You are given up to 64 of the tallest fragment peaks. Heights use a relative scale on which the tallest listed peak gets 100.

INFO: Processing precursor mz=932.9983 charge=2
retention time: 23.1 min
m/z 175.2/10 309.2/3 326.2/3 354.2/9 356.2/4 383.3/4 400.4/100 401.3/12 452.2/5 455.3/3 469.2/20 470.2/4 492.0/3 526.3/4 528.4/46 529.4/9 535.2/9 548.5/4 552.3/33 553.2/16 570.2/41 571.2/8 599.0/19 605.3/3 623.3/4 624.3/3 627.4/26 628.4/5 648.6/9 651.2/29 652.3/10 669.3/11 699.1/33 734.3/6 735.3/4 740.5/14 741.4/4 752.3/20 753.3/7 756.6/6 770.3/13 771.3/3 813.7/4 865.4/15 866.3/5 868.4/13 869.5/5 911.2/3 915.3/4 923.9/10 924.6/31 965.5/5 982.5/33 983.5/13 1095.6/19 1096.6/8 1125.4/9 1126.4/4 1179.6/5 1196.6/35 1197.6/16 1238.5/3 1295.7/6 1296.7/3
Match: (-17.03)-QGANDTVTLNQIVKPQR
ID confidence: 99%
Modified residues: cyclisation to pyroglutamate on the N-terminus; Theoretical neutral mass: 1863.9803 Da; Explained intensity: 86%; Cleavages seen: 13 of 16; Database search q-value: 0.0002; Protein's organism: Drosophila melanogaster; Residues the ladder does not order: Q1-A3, P15-Q16
Labelled peaks: 400.4 is y3 | 528.4 is y4 | 570.2 is b6 | 1196.6 is y10 | 982.5 is y8 | 699.1 is y12 2+ | 552.3 is b6-H2O | 651.2 is b7-H2O | 627.4 is y5 | 469.2 is b5 | 752.3 is b8-H2O | 1095.6 is y9 | 599.0 is y10 2+ | 1197.6 is y10 isotope | 865.4 is b9-H2O | 740.5 is y6 | 868.4 is y7 | 983.5 is y8 isotope | 770.3 is b8 | 401.3 is y3 isotope | 669.3 is b7 | 175.2 is y1 | 923.9 is parent-H2O 2+ | 1125.4 is b11 | 529.4 is y4 isotope | 648.6 is y11 2+ | 354.2 is b4 | 571.2 is b6 isotope | 1096.6 is y9 isotope | 756.6 is y13 2+ | 1295.7 is y11 | 628.4 is y5 isotope | 965.5 is y8-NH3 | 452.2 is b5-NH3 | 1179.6 is y10-NH3 | 869.5 is y7 isotope | 741.4 is y6 isotope | 383.3 is y3-NH3 | 1126.4 is b11 isotope | 813.7 is y14 2+ | 470.2 is b5 isotope | 548.5 is y9 2+ | 326.2 is a4 | 1238.5 is b12 | 771.3 is b8 isotope | 492.0 is y8 2+ | 1296.7 is y11 isotope

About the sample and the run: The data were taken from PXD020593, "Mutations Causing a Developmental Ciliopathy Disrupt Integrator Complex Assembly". Species listed for the study: Drosophila melanogaster and Homo sapiens. Proteins were digested with trypsin. Acquisition instrument: Orbitrap Fusion. MS2 resolution: low (0.5 m/z tolerance).